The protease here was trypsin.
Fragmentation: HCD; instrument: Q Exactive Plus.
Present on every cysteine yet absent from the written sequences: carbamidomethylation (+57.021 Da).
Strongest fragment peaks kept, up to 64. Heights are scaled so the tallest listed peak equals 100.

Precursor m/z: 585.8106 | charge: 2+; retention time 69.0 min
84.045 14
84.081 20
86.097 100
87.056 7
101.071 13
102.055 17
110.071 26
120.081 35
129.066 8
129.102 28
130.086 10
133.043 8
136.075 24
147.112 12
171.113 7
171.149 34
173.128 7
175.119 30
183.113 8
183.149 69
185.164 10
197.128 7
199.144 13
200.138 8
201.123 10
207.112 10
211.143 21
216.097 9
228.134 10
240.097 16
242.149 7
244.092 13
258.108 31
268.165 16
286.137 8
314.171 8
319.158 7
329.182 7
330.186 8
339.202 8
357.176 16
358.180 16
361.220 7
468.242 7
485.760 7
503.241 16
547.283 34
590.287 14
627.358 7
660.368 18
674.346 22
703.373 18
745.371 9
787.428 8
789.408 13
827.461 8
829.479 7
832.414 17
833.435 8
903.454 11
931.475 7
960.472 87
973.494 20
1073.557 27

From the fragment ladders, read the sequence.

Precursor m/z = 585.8106, charge = 2+, neutral mass = 1169.607 Da.

y series read C-terminus first; origin at water plus a proton (19.018):
y1 175.119: +156.101 = R
y? 590.287: +415.168 = a gap, not read here
y? 703.373: +113.086 = L/I
y? 832.414: +129.041 = E
y? 903.454: +71.040 = A
y? 960.472: +57.018 = G
y? 1073.557: +113.085 = L/I
Delta (MH+ - last y): 97.06 = P

b ladder as read from the N-terminus, with a proton (1.007) as the base:
b2 211.143: +210.136 = a mass that would fit L/I + P
b3 268.165: +57.022 = G
b4 339.202: +71.037 = A
b5 468.242: +129.040 = E

That gives PLGAEL{415.168}R; these steps do not settle the rest. Each L may be isoleucine.

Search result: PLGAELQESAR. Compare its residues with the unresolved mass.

QESA accounts for the 415.168 gap (calc. 415.170).
Peptide mass: 1169.604 Da (calculated).

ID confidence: 99%
Peak annotations: E-H2O immonium (84.045), L/I immonium (86.097), Q immonium (101.071), E immonium (102.055), y1+ (175.119), a2+ (183.149), b2+ (211.143), GAE-H2O internal (240.097), LGA internal (242.149), GAE internal (258.108), b3+ (268.165), AEL internal (314.171), b4+ (339.202), b5+ (468.242), y5+ (590.287), y6+ (703.373), y7+ (832.414), y8+ (903.454), y9+ (960.472), y10+ (1073.557)